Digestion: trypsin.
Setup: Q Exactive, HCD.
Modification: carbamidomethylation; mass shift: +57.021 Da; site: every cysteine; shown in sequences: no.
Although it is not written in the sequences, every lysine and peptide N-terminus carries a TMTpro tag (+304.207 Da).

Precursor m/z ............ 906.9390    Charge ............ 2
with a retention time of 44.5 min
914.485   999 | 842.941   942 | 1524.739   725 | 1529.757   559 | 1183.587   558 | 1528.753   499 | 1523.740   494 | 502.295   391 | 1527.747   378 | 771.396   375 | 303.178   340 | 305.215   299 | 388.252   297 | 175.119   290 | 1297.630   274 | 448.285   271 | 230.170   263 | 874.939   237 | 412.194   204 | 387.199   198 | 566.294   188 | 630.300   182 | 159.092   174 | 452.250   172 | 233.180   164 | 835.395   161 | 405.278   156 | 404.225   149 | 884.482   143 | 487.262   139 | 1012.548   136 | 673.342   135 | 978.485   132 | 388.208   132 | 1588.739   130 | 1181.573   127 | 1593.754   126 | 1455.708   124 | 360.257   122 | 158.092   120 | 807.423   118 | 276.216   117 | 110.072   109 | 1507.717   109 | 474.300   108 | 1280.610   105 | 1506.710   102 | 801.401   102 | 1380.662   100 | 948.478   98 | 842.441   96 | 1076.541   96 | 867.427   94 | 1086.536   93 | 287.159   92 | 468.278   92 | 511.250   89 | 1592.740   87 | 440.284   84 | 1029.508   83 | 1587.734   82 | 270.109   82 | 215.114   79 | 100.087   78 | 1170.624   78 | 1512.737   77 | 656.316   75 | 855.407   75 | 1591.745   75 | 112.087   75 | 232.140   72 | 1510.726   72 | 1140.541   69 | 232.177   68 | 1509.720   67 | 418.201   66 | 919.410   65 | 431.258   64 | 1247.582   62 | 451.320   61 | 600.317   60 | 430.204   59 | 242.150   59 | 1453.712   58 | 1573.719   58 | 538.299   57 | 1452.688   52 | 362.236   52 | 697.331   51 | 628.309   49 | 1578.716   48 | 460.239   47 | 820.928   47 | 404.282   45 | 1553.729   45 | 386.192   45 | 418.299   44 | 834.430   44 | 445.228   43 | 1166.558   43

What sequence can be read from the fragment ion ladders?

The precursor sits at m/z 906.9390 with charge 2+, so the neutral mass is 1811.863 Da.

y ladder (C-terminus first), start = water + proton (19.018):
y1 175.119: +156.101 = R
y2 232.140: +57.021 = G
y3 303.178: +71.038 = A
y4 404.225: +101.047 = T
y? 978.485: +574.260 = a gap, not read here
y? 1247.582: +269.097 = a gap, not read here
From the last y ion up to MH+: 565.29 = a mass that would fit C(+57.02) + T, or M(+15.99) + N, after taking off the terminal +304.21

The b ladder begins at 1.007 (a proton) and is read from the N-terminus:
b1 452.250: +451.243 = M(+15.99) with the terminal +304.21
b2 566.294: +114.044 = N
b? 835.395: +269.101 = a gap, not read here
b? 948.478: +113.083 = L/I
b? 1076.541: +128.063 = Q

Joining the ladders at b 1076.541 and y 404.225: 333.11 = a mass that would fit M(+15.99) + W

What the steps support is M[Oxidation]N<269.101>LQ<333.11>TAGR; they leave the rest open. Any L could be I.

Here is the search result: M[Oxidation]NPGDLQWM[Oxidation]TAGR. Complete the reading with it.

269.101: PGD, 269.101 by calculation
333.11: WM[Oxidation], 333.115 by calculation
Peptide mass: 1811.862 Da (calculated).

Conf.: 99%
Ions assigned: immonium R-NH3 at 112.087; y1-NH3 at 158.092; immonium W at 159.092; y1 at 175.119; y2-NH3 at 215.114; y2 at 232.140; y3 at 303.178; whole tag at 305.215; y4-NH3 at 387.199; y4 at 404.225; b1 at 452.250; y5-CH4SO at 487.262; b2-CH4SO at 502.295; a2 at 538.299; b2 at 566.294; y6-CH4SO at 673.342; b5-CH4SO at 771.396; y7-CH4SO at 801.401; b5 at 835.395; precursor-CH4SO^2 at 874.939; b6-CH4SO at 884.482; y8-CH4SO at 914.485; b6 at 948.478; y8 at 978.485; y9-CH4SO at 1029.508; b7 at 1076.541; y10-CH4SO at 1086.536; y11-CH4SO at 1183.587; y11 at 1247.582; y12-CH4SO at 1297.630